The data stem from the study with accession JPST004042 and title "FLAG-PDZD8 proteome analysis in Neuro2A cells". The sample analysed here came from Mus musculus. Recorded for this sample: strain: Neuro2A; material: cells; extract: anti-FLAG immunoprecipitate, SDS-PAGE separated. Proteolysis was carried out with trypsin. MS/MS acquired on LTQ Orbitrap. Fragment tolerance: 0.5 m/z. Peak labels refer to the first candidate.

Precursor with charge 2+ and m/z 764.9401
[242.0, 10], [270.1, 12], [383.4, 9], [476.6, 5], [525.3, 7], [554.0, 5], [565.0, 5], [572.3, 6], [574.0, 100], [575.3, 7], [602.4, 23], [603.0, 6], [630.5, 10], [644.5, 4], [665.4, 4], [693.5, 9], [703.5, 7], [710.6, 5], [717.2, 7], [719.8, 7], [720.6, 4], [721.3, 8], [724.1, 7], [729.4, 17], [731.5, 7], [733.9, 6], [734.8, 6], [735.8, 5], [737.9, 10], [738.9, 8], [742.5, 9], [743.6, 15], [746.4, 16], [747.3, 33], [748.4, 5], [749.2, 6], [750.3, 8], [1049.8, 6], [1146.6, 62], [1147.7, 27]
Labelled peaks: 572.3 -> y5 | 525.3 -> y10^2 | 1146.6 -> y11 +P | 574.0 -> y11^2 | 630.5 -> y12^2 +L | 270.1 -> b2 +[Carbamidomethyl]-VL | 383.4 -> b3 +L | 242.0 -> a2 | 1147.7 -> y11+i
Putative peptide: [Carbamidomethyl]-VLLPPPPADKPAEK 35%
Neutral mass: 1527.866 Da